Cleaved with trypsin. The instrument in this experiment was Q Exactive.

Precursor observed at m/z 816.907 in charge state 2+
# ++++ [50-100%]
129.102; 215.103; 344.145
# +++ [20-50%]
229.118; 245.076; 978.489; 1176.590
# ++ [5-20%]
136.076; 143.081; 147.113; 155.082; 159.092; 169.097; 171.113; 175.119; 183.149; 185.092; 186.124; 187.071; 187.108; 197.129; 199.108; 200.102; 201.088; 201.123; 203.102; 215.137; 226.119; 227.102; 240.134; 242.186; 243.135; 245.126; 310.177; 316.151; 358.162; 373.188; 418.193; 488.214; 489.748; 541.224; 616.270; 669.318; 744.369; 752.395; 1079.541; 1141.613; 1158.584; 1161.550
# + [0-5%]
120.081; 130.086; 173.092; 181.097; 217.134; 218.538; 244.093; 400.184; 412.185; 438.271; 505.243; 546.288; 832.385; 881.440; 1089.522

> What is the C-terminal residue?
Lysine, written K.

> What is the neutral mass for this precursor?
1631.799 Da [(m/z − 1.00728) × 2].

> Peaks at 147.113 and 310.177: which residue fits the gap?
Here the gap is 163.064, a match for tyrosine (Y) with its residue mass of 163.063.

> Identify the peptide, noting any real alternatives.
VDELPTPEGGAEKYK
Chance of being right: 99%

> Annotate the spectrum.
[(147.113, "y1"), (310.177, "y2"), (438.271, "y3"), (978.489, "y9"), (489.748, "y9 2+"), (1079.541, "y10"), (1176.590, "y11"), (215.103, "b2"), (344.145, "b3"), (129.102, "y1-H2O"), (130.086, "y1-NH3"), (1158.584, "y11-H2O"), (187.108, "a2"), (316.151, "a3"), (244.093, "internal EGG"), (358.162, "internal DEL"), (412.185, "internal PEGGA"), (541.224, "internal PEGGAE"), (136.076, "immonium Y")]

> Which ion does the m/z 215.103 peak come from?
It is b2 at m/z 215.103: the first 2 residues (VD), charge 1+.

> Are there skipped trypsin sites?
The count is 1, after K13.